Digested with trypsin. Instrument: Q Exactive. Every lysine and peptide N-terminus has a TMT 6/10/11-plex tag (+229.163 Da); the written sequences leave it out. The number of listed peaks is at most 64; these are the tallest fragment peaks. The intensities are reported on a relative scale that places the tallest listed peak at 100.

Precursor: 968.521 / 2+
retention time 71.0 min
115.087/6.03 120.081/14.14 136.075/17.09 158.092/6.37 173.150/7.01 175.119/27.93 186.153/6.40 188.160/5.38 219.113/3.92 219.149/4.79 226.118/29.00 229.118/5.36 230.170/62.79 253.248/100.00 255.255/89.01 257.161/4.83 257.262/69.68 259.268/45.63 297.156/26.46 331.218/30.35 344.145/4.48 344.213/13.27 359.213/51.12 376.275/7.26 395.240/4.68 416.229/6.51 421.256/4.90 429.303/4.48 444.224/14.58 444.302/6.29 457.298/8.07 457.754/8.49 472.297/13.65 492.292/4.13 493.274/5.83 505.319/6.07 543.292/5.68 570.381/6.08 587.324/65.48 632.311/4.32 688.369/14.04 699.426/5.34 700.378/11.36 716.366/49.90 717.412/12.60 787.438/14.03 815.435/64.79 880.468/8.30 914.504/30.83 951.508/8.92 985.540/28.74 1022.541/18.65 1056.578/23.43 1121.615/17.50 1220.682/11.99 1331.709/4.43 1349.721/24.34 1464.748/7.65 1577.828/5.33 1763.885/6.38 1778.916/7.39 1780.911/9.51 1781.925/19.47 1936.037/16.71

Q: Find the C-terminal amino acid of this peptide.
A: Arginine (R).

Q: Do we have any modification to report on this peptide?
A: Nope.

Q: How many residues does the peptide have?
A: It has 15 residues.

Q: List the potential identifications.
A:
1. ELDEVVAAYPQAFVR (confidence 99%)

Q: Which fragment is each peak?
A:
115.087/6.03 [none] 120.081/14.14 [Imm-F] 136.075/17.09 [Imm-Y] 158.092/6.37 [y(1)-17] 173.150/7.01 [none] 175.119/27.93 [y(1)] 186.153/6.40 [none] 188.160/5.38 [none] 219.113/3.92 [int AF] 219.149/4.79 [none] 226.118/29.00 [int PQ] 229.118/5.36 [int LD] 230.170/62.79 [whole tag] 253.248/100.00 [none] 255.255/89.01 [none] 257.161/4.83 [y(2)-17] 257.262/69.68 [none] 259.268/45.63 [none] 297.156/26.46 [int PQA] 331.218/30.35 [a(1)] 344.145/4.48 [int DEV] 344.213/13.27 [none] 359.213/51.12 [b(1)] 376.275/7.26 [none] 395.240/4.68 [none] 416.229/6.51 [none] 421.256/4.90 [y(3)] 429.303/4.48 [none] 444.224/14.58 [int PQAF] 444.302/6.29 [a(2)] 457.298/8.07 [none] 457.754/8.49 [none] 472.297/13.65 [b(2)] 492.292/4.13 [y(4)] 493.274/5.83 [none] 505.319/6.07 [none] 543.292/5.68 [int PQAFV] 570.381/6.08 [none] 587.324/65.48 [b(3)] 632.311/4.32 [none] 688.369/14.04 [a(4)] 699.426/5.34 [none] 700.378/11.36 [y(6)-17] 716.366/49.90 [b(4)] 717.412/12.60 [y(6)] 787.438/14.03 [a(5)] 815.435/64.79 [b(5)] 880.468/8.30 [y(7)] 914.504/30.83 [b(6)] 951.508/8.92 [y(8)] 985.540/28.74 [b(7)] 1022.541/18.65 [y(9)] 1056.578/23.43 [b(8)] 1121.615/17.50 [y(10)] 1220.682/11.99 [y(11)] 1331.709/4.43 [y(12)-18] 1349.721/24.34 [y(12)] 1464.748/7.65 [y(13)] 1577.828/5.33 [y(14)] 1763.885/6.38 [none] 1778.916/7.39 [none] 1780.911/9.51 [none] 1781.925/19.47 [none] 1936.037/16.71 [parent]